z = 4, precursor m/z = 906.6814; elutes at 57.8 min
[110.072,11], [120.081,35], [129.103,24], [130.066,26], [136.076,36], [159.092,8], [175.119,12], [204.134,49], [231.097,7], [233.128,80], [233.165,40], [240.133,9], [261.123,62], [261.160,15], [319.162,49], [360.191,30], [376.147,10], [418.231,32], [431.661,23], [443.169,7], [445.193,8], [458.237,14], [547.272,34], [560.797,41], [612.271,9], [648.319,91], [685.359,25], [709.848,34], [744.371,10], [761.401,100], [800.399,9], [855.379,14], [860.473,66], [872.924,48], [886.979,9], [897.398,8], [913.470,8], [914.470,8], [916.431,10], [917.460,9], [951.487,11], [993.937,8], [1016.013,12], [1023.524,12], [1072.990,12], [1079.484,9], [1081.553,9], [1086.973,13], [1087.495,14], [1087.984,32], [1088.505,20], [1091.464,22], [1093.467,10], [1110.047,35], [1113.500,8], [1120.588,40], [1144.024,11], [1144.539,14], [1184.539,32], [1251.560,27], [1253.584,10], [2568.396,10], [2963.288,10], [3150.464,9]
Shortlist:
1. TVC(+57.02)FYGHLDVQPADRGDGWLTDPYVLTEVDGK (prob. 90%)
Modified residues: carbamidomethylation on C3
Formula: C162H239N41O52S
Calculated mass: 3622.7038 Da
Cleavages seen: 12 of 31
Observed mass: 3622.696 Da
Ion assignments: 761.401 is y7; 648.319 is y6; 233.128 is int(PY-CO); 860.473 is y8; 261.123 is int(PY); 204.134 is y2; 319.162 is y3; 560.797 is y10++; 1120.588 is y10; 136.076 is Imm-Y; 120.081 is Imm-F; 547.272 is y5; 418.231 is y4; 1087.984 is b19++; 360.191 is int(PYV); 129.103 is y1-H2O; 1144.539 is b20++; 458.237 is int(GWLT); 1023.524 is y9; 110.072 is Imm-H; 744.371 is y7-NH3; 376.147 is int(DPY); 1093.467 is b9; 612.271 is int(PADRGD); 1079.484 is b19-NH3++; 445.193 is int(TEVD); 159.092 is Imm-W; 231.097 is int(TE)

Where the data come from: Sample organism: Homo sapiens. The peptide ions were fragmented by HCD.